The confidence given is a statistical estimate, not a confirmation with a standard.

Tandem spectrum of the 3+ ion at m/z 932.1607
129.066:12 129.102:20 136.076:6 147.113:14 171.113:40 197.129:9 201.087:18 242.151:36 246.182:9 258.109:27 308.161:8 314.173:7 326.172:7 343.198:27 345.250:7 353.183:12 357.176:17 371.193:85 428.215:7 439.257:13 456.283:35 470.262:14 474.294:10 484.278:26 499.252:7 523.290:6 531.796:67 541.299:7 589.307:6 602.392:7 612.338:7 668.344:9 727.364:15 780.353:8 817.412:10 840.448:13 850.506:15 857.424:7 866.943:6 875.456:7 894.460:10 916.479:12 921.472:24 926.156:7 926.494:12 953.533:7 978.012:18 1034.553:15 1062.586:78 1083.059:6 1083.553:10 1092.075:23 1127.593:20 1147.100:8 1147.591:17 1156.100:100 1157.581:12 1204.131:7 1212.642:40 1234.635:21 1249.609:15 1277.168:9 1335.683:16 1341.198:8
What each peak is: 147.113: y1, 246.182: y2, 345.250: y3, 474.294: y4, 602.392: y5, 850.506: y7, 1062.586: y9, 531.796: y9 2+, 589.307: y10 2+, 1234.635: y11, 1335.683: y12, 668.344: y12 2+, 857.424: y15 2+, 921.472: y16 2+, 978.012: y17 2+, 1034.553: y18 2+, 1092.075: y19 2+, 1127.593: y20 2+, 1156.100: y21 2+, 1212.642: y22 2+, 1277.168: y23 2+, 875.456: y24 3+, 1341.198: y25 2+, 894.460: y25 3+, 171.113: b2, 242.151: b3, 371.193: b4, 484.278: b5, 541.299: b6, 612.338: b7, 727.364: b8, 840.448: b9, 953.533: b10, 866.943: b17 2+, 129.102: y1-H2O, 456.283: y4-H2O, 1083.059: y19-H2O 2+, 1083.553: y19-NH3 2+, 1147.100: y21-H2O 2+, 1147.591: y21-NH3 2+, 1204.131: y22-NH3 2+, 353.183: b4-H2O, 523.290: b6-H2O, 343.198: a4, 926.156: prec-H2O 3+, 129.066: int GA, 201.087: int AE, 258.109: int GAE, 314.173: int AEL, 357.176: int LGAD, 136.076: imm Y, 926.494: prec-H2O 3+ isotope
Candidate peptides:
1. LGAELGADIIKTNYTGDPDTFKEVVK (almost certain)
PTMs: none
Formula: C125H200N30O42
Mass error: +5.9 ppm
Intensity explained: 89%
Protein match: 2-amino-3,7-dideoxy-D-threo-hept-6-ulosonate synthase (aroA', Q6LZE3)
Protein positions: 174-199

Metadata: Organisms in this study: Nitratidesulfovibrio vulgaris str. Hildenborough and Methanococcus maripaludis S2. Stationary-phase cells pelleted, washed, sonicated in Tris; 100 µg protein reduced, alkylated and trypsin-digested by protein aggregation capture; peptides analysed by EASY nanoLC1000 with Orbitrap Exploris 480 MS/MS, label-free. Experimental condition: treatment: monoculture; material: whole cells; medium: CCMA medium, anaerobic, 37 °C; time: stationary phase. Enzymatic digestion was performed using trypsin. The spectra come from Orbitrap Exploris 480, and fragmentation was by HCD.